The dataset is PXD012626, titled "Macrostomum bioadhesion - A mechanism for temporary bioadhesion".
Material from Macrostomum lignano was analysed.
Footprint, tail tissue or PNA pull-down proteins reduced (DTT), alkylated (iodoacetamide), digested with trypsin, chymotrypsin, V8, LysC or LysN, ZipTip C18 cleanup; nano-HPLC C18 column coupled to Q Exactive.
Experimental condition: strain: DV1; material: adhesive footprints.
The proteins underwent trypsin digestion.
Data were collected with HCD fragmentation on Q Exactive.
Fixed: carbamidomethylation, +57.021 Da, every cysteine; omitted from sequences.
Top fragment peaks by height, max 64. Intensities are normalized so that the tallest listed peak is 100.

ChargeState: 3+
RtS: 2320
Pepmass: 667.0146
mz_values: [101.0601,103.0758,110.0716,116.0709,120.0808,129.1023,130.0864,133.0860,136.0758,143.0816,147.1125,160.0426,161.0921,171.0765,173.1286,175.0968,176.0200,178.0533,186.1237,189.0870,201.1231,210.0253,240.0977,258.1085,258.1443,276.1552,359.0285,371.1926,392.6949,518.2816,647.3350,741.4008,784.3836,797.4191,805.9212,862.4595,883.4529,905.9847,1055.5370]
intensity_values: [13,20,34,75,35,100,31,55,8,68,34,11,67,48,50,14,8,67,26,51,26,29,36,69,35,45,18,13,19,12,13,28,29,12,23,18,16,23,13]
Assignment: STSLEGKIQTAVHEIEEK (99%)
Modifications: none; Elemental formula: C85H143N23O32; Backbone bonds with an ion: 9 of 17; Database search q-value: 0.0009
Annotation: 147.1125 = y1, 276.1552 = y2, 518.2816 = y4, 784.3836 = y6, 392.6949 = y6^2+, 883.4529 = y7, 1055.5370 = y9, 741.4008 = y13^2+, 805.9212 = y14^2+, 905.9847 = y16^2+, 189.0870 = b2, 129.1023 = y1-18, 130.0864 = y1-17, 258.1443 = y2-18, 171.0765 = b2-18, 258.1085 = b3-18, 371.1926 = b4-18, 161.0921 = a2, 173.1286 = int(SL-28), 186.1237 = int(GK), 201.1231 = int(SL), 110.0716 = imm. H